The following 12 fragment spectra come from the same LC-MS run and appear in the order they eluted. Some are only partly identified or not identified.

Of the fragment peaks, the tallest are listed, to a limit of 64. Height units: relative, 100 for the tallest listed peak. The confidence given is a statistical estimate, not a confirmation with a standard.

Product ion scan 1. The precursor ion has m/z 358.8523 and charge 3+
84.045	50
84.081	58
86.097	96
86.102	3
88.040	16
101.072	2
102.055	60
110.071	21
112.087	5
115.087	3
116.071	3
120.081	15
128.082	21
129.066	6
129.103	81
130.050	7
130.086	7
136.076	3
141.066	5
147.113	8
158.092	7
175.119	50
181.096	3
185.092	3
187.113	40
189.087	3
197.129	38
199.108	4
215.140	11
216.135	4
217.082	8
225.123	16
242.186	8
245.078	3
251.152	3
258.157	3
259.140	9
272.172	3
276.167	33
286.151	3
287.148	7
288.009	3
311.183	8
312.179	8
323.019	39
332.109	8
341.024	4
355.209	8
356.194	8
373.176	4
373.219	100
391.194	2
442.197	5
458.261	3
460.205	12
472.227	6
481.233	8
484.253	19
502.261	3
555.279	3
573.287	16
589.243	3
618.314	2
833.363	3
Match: LKSEDEPTR [99%]
Share of listed intensity explained: 66% | Bond coverage: 7 of 8
Fragment matches: 84.05 = E-H2O immonium, 84.08 = K-NH3 immonium, 86.10 = L/I immonium, 88.04 = D immonium, 102.06 = E immonium, 112.09 = R-NH3 immonium, 158.09 = y1-NH3, 175.12 = y1, 181.10 = internal PT-H2O, 187.11 = y3(2+), 189.09 = internal SE-CO, 199.11 = internal PT, 216.14 = internal KS, 217.08 = internal SE, 242.19 = b2, 245.08 = internal ED, 258.16 = y2-H2O, 259.14 = y2-NH3, 276.17 = y2, 287.15 = b5(2+), 332.11 = internal SED, 355.21 = y3-H2O, 356.19 = y3-NH3, 373.22 = y3, 391.19 = b7-H2O(2+), 458.26 = b4, 460.21 = internal KSED, 472.23 = y8-H2O(2+), 481.23 = y8(2+), 484.25 = y4-H2O, 502.26 = y4, 555.28 = b5-H2O, 573.29 = b5, 833.36 = y7

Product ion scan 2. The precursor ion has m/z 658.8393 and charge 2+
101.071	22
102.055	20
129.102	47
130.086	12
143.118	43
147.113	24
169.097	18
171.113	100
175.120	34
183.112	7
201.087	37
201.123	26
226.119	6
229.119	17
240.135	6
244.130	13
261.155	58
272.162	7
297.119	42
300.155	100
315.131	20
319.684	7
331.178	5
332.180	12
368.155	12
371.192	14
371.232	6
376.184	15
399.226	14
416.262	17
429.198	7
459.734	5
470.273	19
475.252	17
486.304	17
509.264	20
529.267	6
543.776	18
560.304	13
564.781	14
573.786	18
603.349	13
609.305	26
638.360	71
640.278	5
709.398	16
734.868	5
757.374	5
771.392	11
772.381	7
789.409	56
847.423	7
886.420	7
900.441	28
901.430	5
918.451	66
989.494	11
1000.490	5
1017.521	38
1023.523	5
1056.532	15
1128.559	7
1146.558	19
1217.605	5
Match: VAEVEGEKVDNK [99%]
Share of listed intensity explained: 68% | Bond coverage: 10 of 11 | Source protein: Mitochondrial proton/calcium exchanger protein (Letm1, Q9Z2I0) | Protein's organism: Mus musculus
Fragment matches: 102.06 = E immonium, 129.10 = y1-H2O, 130.09 = y1-NH3, 143.12 = a2, 147.11 = y1, 171.11 = b2, 201.09 = internal AE, 201.12 = internal EV-CO, 229.12 = internal EV, 244.13 = y2-NH3, 261.16 = y2, 272.16 = a3, 300.16 = b3, 371.23 = a4, 376.18 = y3, 399.23 = b4, 429.20 = internal AEVE, 459.73 = y8(2+), 475.25 = y4, 509.26 = y9(2+), 564.78 = y10-H2O(2+), 573.79 = y10(2+), 603.35 = y5, 609.31 = y11(2+), 771.39 = y7-H2O, 772.38 = y7-NH3, 789.41 = y7, 900.44 = y8-H2O, 901.43 = y8-NH3, 918.45 = y8, 1000.49 = y9-NH3, 1017.52 = y9, 1056.53 = b10, 1128.56 = y10-H2O, 1146.56 = y10, 1217.61 = y11

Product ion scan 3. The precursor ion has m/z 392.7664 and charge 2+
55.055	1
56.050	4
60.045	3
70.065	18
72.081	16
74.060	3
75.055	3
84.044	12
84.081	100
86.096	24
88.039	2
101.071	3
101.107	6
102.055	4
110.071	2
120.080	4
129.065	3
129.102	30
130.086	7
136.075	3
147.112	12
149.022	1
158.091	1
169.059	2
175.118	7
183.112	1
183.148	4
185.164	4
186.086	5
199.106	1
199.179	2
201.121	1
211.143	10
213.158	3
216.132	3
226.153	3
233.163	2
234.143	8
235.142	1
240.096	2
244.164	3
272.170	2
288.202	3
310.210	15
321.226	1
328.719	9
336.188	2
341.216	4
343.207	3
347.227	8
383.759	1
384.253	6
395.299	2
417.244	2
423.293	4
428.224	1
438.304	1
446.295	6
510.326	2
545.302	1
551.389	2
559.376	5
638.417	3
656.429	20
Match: KPLVLSK [99%]
Share of listed intensity explained: 75% | Bond coverage: 6 of 6 | Source protein: SURP and G-patch domain-containing protein 1 (Sugp1, Q8CH02) | Protein's organism: Mus musculus
Fragment matches: 60.05 = S immonium, 70.07 = P immonium, 72.08 = V immonium, 84.08 = K-NH3 immonium, 86.10 = L/I immonium, 101.11 = a1, 129.10 = y1-H2O, 130.09 = y1-NH3, 147.11 = y1, 211.14 = b4-NH3(2+), 216.13 = y2-H2O, 226.15 = b2, 234.14 = y2, 310.21 = internal PLV, 321.23 = b3-H2O, 328.72 = y6(2+), 347.23 = y3, 383.76 = parent-H2O(2+), 384.25 = parent-NH3(2+), 423.29 = internal PLVL, 438.30 = b4, 446.30 = y4, 510.33 = internal PLVLS, 551.39 = b5, 559.38 = y5, 638.42 = b6, 656.43 = y6

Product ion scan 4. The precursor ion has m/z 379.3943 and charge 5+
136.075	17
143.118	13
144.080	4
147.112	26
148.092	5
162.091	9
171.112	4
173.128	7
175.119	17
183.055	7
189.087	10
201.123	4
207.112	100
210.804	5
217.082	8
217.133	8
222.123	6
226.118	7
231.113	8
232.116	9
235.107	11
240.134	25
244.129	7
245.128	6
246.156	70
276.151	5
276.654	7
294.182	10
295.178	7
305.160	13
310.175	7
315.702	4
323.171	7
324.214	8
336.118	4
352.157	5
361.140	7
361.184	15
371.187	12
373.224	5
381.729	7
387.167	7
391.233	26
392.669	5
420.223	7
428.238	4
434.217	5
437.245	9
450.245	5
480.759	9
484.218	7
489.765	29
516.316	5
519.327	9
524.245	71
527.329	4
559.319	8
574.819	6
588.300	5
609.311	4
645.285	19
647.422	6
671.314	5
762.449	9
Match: QKM(+15.99)PEDGLSEDKKPFK [99%]
Share of listed intensity explained: 26% | Bond coverage: 8 of 15 | Source protein: Caldesmon 1 (Cald1, E9QA15) | Protein's organism: Mus musculus
Fragment matches: 147.11 = y1, 240.13 = b2-NH3, 294.18 = y2, 315.70 = y5-NH3(2+), 324.21 = y5(2+), 373.22 = y3-H2O, 381.73 = y6(2+), 387.17 = b3-NH3, 391.23 = y3, 392.67 = b7-H2O(2+), 437.25 = y7-H2O(2+), 480.76 = y8-H2O(2+), 484.22 = b4-NH3, 489.77 = y8(2+), 519.33 = y4, 574.82 = y10(2+), 647.42 = y5, 762.45 = y6

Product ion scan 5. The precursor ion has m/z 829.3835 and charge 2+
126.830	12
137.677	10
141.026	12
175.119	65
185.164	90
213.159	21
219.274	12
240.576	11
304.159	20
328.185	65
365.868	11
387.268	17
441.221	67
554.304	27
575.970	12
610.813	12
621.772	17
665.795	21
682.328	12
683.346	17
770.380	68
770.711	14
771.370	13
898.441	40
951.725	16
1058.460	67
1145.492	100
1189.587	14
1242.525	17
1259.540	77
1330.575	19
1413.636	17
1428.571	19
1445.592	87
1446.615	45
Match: VLDANSC(+57.02)QSELHER [99%]
Share of listed intensity explained: 79% | Bond coverage: 12 of 13 | Source protein: Serine/threonine-protein kinase MARK2 (Mark2, Q05512) | Protein's organism: Mus musculus
Fragment matches: 175.12 = y1, 185.16 = a2, 213.16 = b2, 304.16 = y2, 328.19 = b3, 441.22 = y3, 554.30 = y4, 621.77 = y10-NH3(2+), 665.80 = y11(2+), 683.35 = y5, 770.38 = y6, 898.44 = y7, 1058.46 = y8, 1145.49 = y9, 1242.53 = y10-NH3, 1259.54 = y10, 1330.58 = y11, 1428.57 = y12-NH3, 1445.59 = y12

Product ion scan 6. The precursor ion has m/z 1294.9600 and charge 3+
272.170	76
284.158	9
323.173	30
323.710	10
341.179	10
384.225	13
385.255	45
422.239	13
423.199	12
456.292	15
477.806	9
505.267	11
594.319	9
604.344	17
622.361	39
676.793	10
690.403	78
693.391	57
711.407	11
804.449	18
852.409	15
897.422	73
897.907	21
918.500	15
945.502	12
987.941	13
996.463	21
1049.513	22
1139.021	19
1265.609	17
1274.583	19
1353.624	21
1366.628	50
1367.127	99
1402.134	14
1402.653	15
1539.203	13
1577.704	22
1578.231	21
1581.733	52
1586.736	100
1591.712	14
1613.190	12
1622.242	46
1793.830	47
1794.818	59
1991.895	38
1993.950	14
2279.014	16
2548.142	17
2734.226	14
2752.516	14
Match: TVVGPSVAPGNTAPSPSSPTSPTPDGTASSEMNNPHAIPR [90%]
Share of listed intensity explained: 78% | Bond coverage: 17 of 39 | Source protein: Protein numb homolog (Numb, Q9QZS3) | Protein's organism: Mus musculus
Fragment matches: 272.17 = y2, 284.16 = internal PSV, 341.18 = internal VGPS, 385.26 = y3, 456.29 = y4, 622.36 = b7-H2O, 690.40 = y6, 693.39 = b8-H2O, 711.41 = b8, 804.45 = y7, 897.42 = y17(2+), 918.50 = y8, 987.94 = y19-NH3(2+), 996.46 = y19(2+), 1049.51 = y9, 1139.02 = y22(2+), 1265.61 = y11, 1274.58 = y25(2+), 1366.63 = y27(2+), 1367.13 = y27(2+)+i, 1402.13 = y28(2+), 1577.70 = y32-H2O(2+), 1578.23 = y32-NH3(2+), 1581.73 = y15, 1586.74 = y32(2+), 1622.24 = y33(2+), 1793.83 = y17, 1794.82 = y17+i, 1991.90 = y19, 2548.14 = y25

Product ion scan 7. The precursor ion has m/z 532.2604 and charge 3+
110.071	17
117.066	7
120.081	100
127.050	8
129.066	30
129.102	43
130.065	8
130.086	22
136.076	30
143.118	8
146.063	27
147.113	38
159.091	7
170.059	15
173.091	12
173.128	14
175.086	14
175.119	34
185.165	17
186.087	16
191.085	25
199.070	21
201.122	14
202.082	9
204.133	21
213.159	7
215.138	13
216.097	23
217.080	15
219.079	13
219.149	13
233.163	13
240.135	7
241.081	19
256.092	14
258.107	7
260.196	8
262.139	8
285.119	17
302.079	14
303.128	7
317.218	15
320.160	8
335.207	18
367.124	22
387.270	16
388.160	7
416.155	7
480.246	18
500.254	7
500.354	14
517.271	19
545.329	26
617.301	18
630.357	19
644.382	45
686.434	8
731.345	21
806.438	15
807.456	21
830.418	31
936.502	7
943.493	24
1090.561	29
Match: MSNTAFIVNHFADK [99%]
Share of listed intensity explained: 38% | Bond coverage: 9 of 13 | Source protein: Unconventional myosin-Vb (Myo5b, P21271) | Protein's organism: Mus musculus
Fragment matches: 110.07 = H immonium, 120.08 = F immonium, 129.10 = y1-H2O, 130.09 = y1-NH3, 147.11 = y1, 191.09 = a2, 219.08 = b2, 262.14 = y2, 285.12 = internal SNT-H2O, 303.13 = internal SNT, 320.16 = internal TAF, 416.16 = b4-H2O, 480.25 = y4, 617.30 = y5, 731.35 = y6, 830.42 = y7, 943.49 = y8, 1090.56 = y9
Apparently also in the isolation window: GAEYVADVLK (2+), giving 129.07 = b2, 258.11 = b3, 260.20 = y2, 545.33 = y5, 807.46 = y7, 936.50 = y8

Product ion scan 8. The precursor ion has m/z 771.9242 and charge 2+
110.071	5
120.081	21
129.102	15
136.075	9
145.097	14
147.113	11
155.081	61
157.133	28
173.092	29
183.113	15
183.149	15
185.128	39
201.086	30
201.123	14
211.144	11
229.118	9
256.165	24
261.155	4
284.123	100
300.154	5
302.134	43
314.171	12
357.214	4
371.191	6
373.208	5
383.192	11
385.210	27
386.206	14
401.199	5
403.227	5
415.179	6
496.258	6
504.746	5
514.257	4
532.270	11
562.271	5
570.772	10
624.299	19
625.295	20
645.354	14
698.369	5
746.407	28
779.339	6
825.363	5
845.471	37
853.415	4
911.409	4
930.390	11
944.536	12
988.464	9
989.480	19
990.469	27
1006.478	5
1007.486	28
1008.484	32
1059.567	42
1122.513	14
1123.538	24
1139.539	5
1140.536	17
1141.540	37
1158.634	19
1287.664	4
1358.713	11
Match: ALAEVDVVTLEQQK [99%]
Share of listed intensity explained: 35% | Bond coverage: 11 of 13 | Source protein: WD repeat-containing protein 46 (Wdr46, Q9Z0H1) | Protein's organism: Mus musculus
Fragment matches: 129.10 = y1-H2O, 147.11 = y1, 157.13 = a2, 185.13 = b2, 256.17 = b3, 300.15 = internal AEV, 314.17 = internal LAE, 357.21 = a4, 371.19 = internal LEQ, 385.21 = b4, 386.21 = y3-NH3, 403.23 = y3, 415.18 = internal AEVD, 514.26 = y4-H2O, 532.27 = y4, 645.35 = y5, 698.37 = b7, 746.41 = y6, 845.47 = y7, 944.54 = y8, 1059.57 = y9, 1158.63 = y10, 1287.66 = y11, 1358.71 = y12

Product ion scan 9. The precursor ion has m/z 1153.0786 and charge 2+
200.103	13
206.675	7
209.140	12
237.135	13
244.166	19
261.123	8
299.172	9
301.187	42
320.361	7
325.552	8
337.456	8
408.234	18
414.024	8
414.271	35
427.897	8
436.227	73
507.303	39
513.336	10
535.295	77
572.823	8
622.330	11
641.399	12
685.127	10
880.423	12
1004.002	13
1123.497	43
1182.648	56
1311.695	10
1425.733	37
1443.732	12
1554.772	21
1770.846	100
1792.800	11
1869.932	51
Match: AQVHVSEEGGEPEAMLQVLGPK [90%]
Share of listed intensity explained: 90% | Bond coverage: 14 of 21
Fragment matches: 200.10 = b2, 209.14 = internal VH-CO, 237.14 = internal VH, 244.17 = y2, 299.17 = b3, 301.19 = y3, 408.23 = a4, 414.27 = y4, 436.23 = b4, 507.30 = a5, 513.34 = y5, 535.30 = b5, 622.33 = b6, 641.40 = y6, 880.42 = b8, 1004.00 = y19(2+), 1123.50 = b11, 1182.65 = y11, 1311.70 = y12, 1425.73 = y14, 1554.77 = y15, 1770.85 = y17, 1792.80 = b17, 1869.93 = y18

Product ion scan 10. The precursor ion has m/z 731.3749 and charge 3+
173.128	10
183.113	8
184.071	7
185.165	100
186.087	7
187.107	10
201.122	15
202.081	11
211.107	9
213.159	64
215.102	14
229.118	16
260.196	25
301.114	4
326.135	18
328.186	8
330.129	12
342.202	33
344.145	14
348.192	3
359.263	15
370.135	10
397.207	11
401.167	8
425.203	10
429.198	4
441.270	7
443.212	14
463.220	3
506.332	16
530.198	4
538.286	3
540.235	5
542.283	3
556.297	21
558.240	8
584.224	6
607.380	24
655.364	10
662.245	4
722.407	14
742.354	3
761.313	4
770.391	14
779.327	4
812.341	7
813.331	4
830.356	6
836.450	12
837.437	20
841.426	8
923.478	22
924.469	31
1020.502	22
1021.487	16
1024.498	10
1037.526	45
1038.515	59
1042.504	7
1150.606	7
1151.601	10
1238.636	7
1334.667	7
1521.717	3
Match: IVEVDVDANSLNSNDTFVLK [99%]
Share of listed intensity explained: 75% | Bond coverage: 16 of 19 | Source protein: Scinderin (Scin, Q60604) | Protein's organism: Mus musculus
Fragment matches: 173.13 = internal SL-CO, 183.11 = internal SL-H2O, 184.07 = internal NS-H2O, 185.17 = a2, 186.09 = internal AN, 187.11 = internal VD-CO, 201.12 = internal SL, 202.08 = internal NS, 211.11 = internal VE-H2O, 213.16 = b2, 215.10 = internal VD, 229.12 = internal VE, 260.20 = y2, 301.11 = internal DAN, 326.14 = internal EVD-H2O, 328.19 = internal VEV, 330.13 = internal DVD, 342.20 = b3, 344.15 = internal EVD, 348.19 = internal TFV, 359.26 = y3, 401.17 = internal DVDA, 429.20 = internal VDVD, 441.27 = b4, 443.21 = internal VEVD, 463.22 = internal DTFV, 506.33 = y4, 538.29 = b5-H2O, 556.30 = b5, 607.38 = y5, 655.36 = b6, 722.41 = y6, 770.39 = b7, 836.45 = y7, 841.43 = b8, 923.48 = y8, 1020.50 = y9-NH3, 1024.50 = b10-H2O, 1037.53 = y9, 1042.50 = b10, 1150.61 = y10, 1334.67 = y12-NH3

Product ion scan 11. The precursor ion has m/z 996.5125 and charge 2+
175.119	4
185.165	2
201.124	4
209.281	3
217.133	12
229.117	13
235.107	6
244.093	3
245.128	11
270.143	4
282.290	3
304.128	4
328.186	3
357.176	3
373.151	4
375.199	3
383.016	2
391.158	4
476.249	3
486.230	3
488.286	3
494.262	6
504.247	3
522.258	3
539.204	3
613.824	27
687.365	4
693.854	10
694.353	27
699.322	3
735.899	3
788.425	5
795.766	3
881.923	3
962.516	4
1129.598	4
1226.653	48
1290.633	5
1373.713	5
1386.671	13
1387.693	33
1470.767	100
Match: FSSSLPFPNNLNSVLAER [99%]
Share of listed intensity explained: 63% | Bond coverage: 9 of 17 | Source protein: Inhibitor of nuclear factor kappa-B kinase subunit beta (Ikbkb, O88351) | Protein's organism: Mus musculus
Fragment matches: 175.12 = y1, 201.12 = internal SL, 217.13 = internal PF-CO, 235.11 = b2, 245.13 = internal PF, 304.13 = b3-H2O, 375.20 = y3, 391.16 = b4-H2O, 488.29 = y4, 494.26 = a5, 504.25 = b5-H2O, 522.26 = b5, 613.82 = y11(2+), 687.37 = y12(2+), 735.90 = y13(2+), 788.43 = y7, 1129.60 = y10, 1226.65 = y11, 1373.71 = y12, 1470.77 = y13

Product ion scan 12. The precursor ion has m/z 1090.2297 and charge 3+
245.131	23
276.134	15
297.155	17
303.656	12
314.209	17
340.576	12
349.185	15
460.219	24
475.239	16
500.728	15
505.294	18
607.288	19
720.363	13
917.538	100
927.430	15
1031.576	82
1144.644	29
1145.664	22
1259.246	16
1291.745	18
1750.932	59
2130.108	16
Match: MLVTFPAQYPNNAAPSFQFINPTTITSAVK [60%]; anything else [40%]
Fragment matches: 245.13 = b2, 276.13 = internal FQ, 297.16 = internal PAQ, 314.21 = internal LVT, 460.22 = internal PAQY, 505.29 = y5, 607.29 = internal PSFQF, 917.54 = y9, 1031.58 = y10, 1144.64 = y11, 1291.75 = y12, 1750.93 = y16

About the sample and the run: This one is from Mus musculus. Sample details: strain: Pkd1 flox/flox; Pax8rtTA; TetOCre; material: primary kidney cell culture; extract: anti-Anks3 immunoprecipitate, 75 kDa gel band. The digesting enzyme was trypsin. Source instrument: Q Exactive Plus.